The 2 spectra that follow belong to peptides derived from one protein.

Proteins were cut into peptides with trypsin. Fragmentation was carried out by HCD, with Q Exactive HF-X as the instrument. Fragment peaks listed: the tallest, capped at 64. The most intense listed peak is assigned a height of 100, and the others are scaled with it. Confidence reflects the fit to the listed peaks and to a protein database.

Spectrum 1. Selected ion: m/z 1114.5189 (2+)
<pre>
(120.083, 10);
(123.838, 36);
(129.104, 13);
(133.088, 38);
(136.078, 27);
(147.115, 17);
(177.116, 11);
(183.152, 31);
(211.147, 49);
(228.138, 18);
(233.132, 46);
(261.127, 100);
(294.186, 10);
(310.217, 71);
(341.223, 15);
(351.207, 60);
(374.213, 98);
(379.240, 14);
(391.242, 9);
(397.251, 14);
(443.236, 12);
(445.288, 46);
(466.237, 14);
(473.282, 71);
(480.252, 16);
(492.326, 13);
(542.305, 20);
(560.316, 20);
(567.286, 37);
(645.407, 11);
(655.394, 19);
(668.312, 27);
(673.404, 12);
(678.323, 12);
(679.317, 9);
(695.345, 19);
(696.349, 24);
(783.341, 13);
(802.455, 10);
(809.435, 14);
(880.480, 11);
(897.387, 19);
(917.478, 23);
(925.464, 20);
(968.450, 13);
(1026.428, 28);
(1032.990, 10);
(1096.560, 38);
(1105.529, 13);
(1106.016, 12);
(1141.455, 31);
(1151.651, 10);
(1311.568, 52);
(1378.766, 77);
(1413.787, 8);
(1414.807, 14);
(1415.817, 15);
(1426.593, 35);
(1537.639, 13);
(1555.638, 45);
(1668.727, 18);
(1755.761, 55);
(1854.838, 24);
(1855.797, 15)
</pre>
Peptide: YPIVSIEDGLDENDW[Oxidation]DGFK (0.90)
Annotation: 120.083 -> Imm-F | 129.104 -> y1-H2O | 136.078 -> Imm-Y | 147.115 -> y1 | 183.152 -> int(PI-CO) | 211.147 -> int(PI) | 233.132 -> a2 | 261.127 -> b2 | 294.186 -> y2 | 310.217 -> int(PIV) | 351.207 -> y3 | 374.213 -> b3 | 397.251 -> int(PIVS) | 445.288 -> a4 | 466.237 -> y4 | 473.282 -> b4 | 542.305 -> b5-H2O | 560.316 -> b5 | 645.407 -> a6 | 655.394 -> b6-H2O | 668.312 -> y5 | 673.404 -> b6 | 783.341 -> y6 | 897.387 -> y7 | 917.478 -> b8 | 1026.428 -> y8 | 1032.990 -> y18 2+ | 1106.016 -> parent-NH3 2+ | 1141.455 -> y9 | 1311.568 -> y11 | 1426.593 -> y12 | 1537.639 -> y13-H2O | 1555.638 -> y13 | 1668.727 -> y14 | 1755.761 -> y15 | 1854.838 -> y16

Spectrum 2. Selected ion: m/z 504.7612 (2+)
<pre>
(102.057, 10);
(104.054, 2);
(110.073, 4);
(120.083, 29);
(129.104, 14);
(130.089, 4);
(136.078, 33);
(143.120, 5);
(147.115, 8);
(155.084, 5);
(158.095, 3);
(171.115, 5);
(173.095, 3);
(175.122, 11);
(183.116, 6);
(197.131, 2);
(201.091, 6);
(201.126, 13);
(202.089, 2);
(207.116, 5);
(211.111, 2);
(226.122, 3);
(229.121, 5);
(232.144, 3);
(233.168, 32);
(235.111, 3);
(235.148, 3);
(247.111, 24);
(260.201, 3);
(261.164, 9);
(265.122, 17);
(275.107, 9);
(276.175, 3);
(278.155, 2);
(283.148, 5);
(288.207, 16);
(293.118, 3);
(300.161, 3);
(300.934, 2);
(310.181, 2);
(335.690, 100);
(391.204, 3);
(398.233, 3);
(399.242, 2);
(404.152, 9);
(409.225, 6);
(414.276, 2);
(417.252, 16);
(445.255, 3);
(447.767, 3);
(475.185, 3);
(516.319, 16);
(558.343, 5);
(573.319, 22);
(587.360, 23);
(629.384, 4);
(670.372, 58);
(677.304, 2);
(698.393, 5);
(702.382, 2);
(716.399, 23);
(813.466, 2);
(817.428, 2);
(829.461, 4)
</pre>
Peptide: EYEAVELR (0.99)
Annotation: 102.057 -> a1 | 136.078 -> Imm-Y | 158.095 -> y1-NH3 | 175.122 -> y1 | 265.122 -> a2 | 275.107 -> b2-H2O | 288.207 -> y2 | 293.118 -> b2 | 300.161 -> int(EAV) | 399.242 -> y3-H2O | 404.152 -> b3-H2O | 417.252 -> y3 | 475.185 -> b4-H2O | 516.319 -> y4 | 587.360 -> y5 | 698.393 -> y6-H2O | 716.399 -> y6

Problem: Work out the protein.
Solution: Enolase (eno, A0A1D2K5L8, Brochothrix thermosphacta).

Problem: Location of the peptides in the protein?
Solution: EYEAVELR (45-52), YPIVSIEDGLDENDWDGFK (282-300).

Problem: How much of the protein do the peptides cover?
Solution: Coverage 6% (27/431 residues).